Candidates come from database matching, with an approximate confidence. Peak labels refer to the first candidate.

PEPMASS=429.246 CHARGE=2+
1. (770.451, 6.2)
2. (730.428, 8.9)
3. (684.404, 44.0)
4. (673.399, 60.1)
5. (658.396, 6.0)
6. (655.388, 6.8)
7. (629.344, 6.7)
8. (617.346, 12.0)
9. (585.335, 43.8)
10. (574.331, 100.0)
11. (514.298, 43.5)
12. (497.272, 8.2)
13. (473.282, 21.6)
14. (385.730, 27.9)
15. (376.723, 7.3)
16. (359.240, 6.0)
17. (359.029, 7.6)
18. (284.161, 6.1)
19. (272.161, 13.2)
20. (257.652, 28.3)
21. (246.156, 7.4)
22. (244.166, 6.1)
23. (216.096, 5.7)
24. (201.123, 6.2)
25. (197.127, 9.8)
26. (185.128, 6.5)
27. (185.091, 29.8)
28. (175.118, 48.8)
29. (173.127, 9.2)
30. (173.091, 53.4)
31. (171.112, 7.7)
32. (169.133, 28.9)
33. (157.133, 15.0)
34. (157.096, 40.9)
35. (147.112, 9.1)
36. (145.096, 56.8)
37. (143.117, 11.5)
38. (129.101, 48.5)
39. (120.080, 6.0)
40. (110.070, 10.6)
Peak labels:
175.12,y1
246.16,y2
359.24,y3
473.28,y4
574.33,y5
673.40,y6
770.45,y7
385.73,y7²⁺
185.09,b2
284.16,b3
655.39,y6-H2O
376.72,y7-H2O²⁺
157.10,a2
157.13,internal IA-CO
169.13,internal PV-CO
173.13,internal VT-CO
185.13,internal IA
197.13,internal PV
201.12,internal VT
216.10,internal TN
Top candidate: SPVTNIAR, probability 99%
Mods: none
Theoretical neutral mass: 856.4767 Da
Explained intensity: 51%
Backbone bonds with an ion: 7 of 7
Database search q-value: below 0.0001
Protein match: AP-2 complex subunit mu (AP2M1, Q96CW1)
Residues: 45-52
Organism: Homo sapiens
Observed mass: 856.477 Da
Order taken from the database: none
Likely co-fragmented peptide: TAVAPIER, 2+, precursor 428.75. Ions: b2 173.09, b3 272.16, y4 514.30, y5 585.34, y6 684.40

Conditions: Species sampled: Homo sapiens. The sample: strain: HaCaT; material: keratinocyte cell lysate; medium: DMEM with 10% fetal bovine serum. enzyme=trypsin. These are HCD spectra acquired on Orbitrap Fusion.